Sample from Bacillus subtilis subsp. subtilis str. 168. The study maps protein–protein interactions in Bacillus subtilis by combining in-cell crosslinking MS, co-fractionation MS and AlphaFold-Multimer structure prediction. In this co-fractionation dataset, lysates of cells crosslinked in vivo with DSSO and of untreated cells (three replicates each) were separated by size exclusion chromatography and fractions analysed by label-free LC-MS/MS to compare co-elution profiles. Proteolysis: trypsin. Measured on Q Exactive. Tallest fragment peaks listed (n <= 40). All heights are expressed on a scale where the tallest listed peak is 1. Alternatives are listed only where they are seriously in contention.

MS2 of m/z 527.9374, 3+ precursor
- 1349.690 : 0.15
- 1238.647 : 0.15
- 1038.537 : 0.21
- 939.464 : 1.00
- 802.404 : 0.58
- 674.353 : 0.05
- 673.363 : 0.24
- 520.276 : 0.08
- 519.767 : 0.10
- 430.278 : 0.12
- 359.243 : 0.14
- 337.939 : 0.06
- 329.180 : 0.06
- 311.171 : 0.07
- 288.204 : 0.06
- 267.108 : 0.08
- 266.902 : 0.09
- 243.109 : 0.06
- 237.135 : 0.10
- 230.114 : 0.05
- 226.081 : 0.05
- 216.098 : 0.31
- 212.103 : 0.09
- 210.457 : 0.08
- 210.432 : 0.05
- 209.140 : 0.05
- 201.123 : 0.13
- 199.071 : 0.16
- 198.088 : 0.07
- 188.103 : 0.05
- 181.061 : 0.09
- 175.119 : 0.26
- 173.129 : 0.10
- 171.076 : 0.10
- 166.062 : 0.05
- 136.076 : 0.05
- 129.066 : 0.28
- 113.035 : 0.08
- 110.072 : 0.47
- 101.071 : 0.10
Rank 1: no reliable match
Neutral mass: 1580.790 Da